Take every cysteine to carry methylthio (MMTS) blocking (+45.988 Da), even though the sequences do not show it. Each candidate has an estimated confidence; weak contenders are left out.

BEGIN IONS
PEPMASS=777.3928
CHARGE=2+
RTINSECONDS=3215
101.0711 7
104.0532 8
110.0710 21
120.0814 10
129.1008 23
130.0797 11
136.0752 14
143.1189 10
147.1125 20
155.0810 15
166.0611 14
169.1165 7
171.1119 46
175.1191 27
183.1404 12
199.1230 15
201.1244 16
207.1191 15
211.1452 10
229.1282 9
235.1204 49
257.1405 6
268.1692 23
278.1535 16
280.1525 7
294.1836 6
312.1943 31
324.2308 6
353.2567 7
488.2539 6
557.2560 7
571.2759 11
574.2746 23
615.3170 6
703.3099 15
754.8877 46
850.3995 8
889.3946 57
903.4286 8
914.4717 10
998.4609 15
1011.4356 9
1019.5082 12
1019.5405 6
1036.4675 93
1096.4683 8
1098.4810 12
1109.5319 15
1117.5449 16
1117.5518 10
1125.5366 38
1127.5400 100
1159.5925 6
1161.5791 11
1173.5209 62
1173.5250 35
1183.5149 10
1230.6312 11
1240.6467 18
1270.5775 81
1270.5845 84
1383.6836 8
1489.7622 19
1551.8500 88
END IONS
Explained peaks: y1 +R = 175.1191, y4 +HFD = 574.2746, y5 +E = 703.3099, y6 +W = 889.3946, y7 +F = 1036.4675, y8 +H = 1173.5209, y9 +P = 1270.5775, y10 +L = 1383.6836, b2 +VA = 171.1119, b9 = 1117.5518, y4-NH3 = 557.2560, a2 = 143.1189, immonium H = 110.0710, immonium F = 120.0814
Matches:
1. VALPHFWEHFDR [very likely]
Calculated monoisotopic mass: 1552.7575 Da
Backbone bonds with an ion: 9 of 11
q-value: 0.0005
Observed mass: 1552.771 Da
Order taken from the database: V1-A2, F10-D11

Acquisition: The sample derives from Acipenser baerii. The digesting enzyme was trypsin. Instrument used: Orbitrap Exploris 480.